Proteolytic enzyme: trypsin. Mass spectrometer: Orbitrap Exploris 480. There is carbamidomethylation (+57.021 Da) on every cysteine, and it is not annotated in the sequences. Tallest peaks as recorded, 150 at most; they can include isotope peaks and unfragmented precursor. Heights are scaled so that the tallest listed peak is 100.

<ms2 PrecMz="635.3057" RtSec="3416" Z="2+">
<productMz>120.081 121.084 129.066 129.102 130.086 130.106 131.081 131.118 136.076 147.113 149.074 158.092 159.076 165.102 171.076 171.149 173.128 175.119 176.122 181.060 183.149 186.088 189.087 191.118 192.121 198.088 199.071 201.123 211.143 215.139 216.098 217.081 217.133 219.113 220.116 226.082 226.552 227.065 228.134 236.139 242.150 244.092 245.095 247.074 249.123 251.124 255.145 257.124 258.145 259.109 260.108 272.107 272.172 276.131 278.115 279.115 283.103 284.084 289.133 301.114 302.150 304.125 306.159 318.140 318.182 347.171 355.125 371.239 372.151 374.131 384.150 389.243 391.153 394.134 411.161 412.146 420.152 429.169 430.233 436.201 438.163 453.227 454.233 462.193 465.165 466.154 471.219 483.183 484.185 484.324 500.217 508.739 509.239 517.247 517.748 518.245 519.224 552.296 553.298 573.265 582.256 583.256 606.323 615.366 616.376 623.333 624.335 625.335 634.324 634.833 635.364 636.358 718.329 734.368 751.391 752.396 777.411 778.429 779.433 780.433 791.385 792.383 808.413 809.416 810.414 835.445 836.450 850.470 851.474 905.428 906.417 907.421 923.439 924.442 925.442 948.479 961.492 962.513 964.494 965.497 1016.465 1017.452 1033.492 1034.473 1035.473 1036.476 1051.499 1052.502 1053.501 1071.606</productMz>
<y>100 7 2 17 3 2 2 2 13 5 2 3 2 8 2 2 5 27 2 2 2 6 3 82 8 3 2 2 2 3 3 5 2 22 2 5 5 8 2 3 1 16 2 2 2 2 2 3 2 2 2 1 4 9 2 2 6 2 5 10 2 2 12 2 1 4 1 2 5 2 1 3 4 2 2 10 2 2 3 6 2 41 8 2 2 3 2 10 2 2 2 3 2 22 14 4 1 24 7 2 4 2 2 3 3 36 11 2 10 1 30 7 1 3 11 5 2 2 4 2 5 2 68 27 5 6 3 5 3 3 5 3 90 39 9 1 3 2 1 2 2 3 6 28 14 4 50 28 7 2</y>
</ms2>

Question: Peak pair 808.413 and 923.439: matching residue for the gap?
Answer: Taking the difference yields 115.026, in agreement with asparagine (N) with deamidation, residue mass 115.027.

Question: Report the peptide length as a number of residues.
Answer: Residues: 11.

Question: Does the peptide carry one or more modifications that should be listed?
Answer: Yes (deamidation on N4).

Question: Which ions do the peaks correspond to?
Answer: 120.081 = immonium F, 121.084 = immonium F M+1, 158.092 = y1-17, 175.119 = y1, 176.122 = y1 M+1, 186.088 = internal GQ, 191.118 = a2, 192.121 = a2 M+1, 216.098 = internal QN[Deamidated]-28, 219.113 = b2, 220.116 = b2 M+1, 244.092 = internal QN[Deamidated], 245.095 = internal QN[Deamidated] M+1, 257.124 = internal GQA, 279.115 = internal FM, 289.133 = y2-17, 301.114 = internal QN[Deamidated]G, 306.159 = y2, 318.182 = internal AVF, 347.171 = b3, 372.151 = internal N[Deamidated]GQA, 429.169 = internal QN[Deamidated]GQ, 436.201 = y3-17, 453.227 = y3, 454.233 = y3 M+1, 519.224 = b5, 552.296 = y4, 553.298 = y4 M+1, 623.333 = y5, 624.335 = y5 M+1, 625.335 = y5 M+2, 734.368 = y6-17, 751.391 = y6, 752.396 = y6 M+1, 791.385 = y7-17, 792.383 = y7-17 M+1, 808.413 = y7, 809.416 = y7 M+1, 810.414 = y7 M+2, 906.417 = y8-17, 907.421 = y8-17 M+1, 923.439 = y8, 924.442 = y8 M+1, 925.442 = y8 M+2, 1034.473 = y9-17, 1035.473 = y9-17 M+1, 1036.476 = y9-17 M+2, 1051.499 = y9, 1052.502 = y9 M+1, 1053.501 = y9 M+2

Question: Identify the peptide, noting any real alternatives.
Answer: AFQN[Deamidated]GQAVFMR, 99%